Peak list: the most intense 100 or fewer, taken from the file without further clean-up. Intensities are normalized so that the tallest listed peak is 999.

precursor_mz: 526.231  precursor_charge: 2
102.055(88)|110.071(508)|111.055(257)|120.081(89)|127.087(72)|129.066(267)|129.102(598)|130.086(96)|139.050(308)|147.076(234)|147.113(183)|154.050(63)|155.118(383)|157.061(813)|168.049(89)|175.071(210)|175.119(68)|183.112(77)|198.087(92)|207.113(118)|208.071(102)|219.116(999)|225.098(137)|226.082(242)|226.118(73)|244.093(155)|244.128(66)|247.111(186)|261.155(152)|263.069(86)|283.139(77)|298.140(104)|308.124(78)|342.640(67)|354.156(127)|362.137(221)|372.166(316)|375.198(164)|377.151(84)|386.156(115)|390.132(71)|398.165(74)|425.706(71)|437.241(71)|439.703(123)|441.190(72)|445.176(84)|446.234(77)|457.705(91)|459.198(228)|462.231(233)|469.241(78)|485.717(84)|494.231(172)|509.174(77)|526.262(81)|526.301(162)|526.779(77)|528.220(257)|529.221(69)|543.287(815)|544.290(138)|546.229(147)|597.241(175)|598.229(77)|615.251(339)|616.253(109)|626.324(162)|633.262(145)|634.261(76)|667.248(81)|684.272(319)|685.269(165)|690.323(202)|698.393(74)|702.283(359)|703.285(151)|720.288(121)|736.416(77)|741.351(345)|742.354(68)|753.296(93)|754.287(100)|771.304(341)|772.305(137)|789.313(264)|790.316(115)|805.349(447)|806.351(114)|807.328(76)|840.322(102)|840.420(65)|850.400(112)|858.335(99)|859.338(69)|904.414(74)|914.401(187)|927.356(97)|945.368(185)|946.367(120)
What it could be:
#1 M(+15.99)VDM(+15.99)PANNK	99%
Mods: oxidation on M1 and oxidation on M4
Formula: C41H70N12O16S2
Theoretical neutral mass: 1050.4474 Da
Bonds covered: 8 of 8
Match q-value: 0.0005
Protein: Methyltransferase-like 26 (METTL26, Q96S19)
Location: 189-197
Measured neutral mass: 1050.447 Da
Order not shown by the fragments: none
Fragment annotation: a2 (219.116), y5 (543.287), y1-H2O (129.102), y7 (805.349), y7-CH4SO (741.351), b3 (362.137), y6 (690.323), b2 (247.111), y1 (147.113), precursor-CH4SO++ (494.231), y3 (375.198), y6-CH4SO (626.324), y2 (261.155), y5 13C (544.290), y7 13C (806.351), b3-CH4SO (298.140), y1-NH3 (130.086), b4-CH4SO (445.176), int. PAN (283.139), b2-CH4SO (183.112), y4 (446.234), b4 (509.174), y8 (904.414), y7-CH4SO 13C (742.354), y2-NH3 (244.128), y8-CH4SO (840.420)

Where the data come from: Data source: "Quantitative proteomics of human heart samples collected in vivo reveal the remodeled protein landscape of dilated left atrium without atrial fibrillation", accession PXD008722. Sample: Homo sapiens. Conditions of this sample: material: right atrium biopsy; clinical group: mitral valve regurgitation; fraction: 1. Digestion was done with trypsin. Peptides were fragmented with HCD and the spectra were recorded on Q Exactive.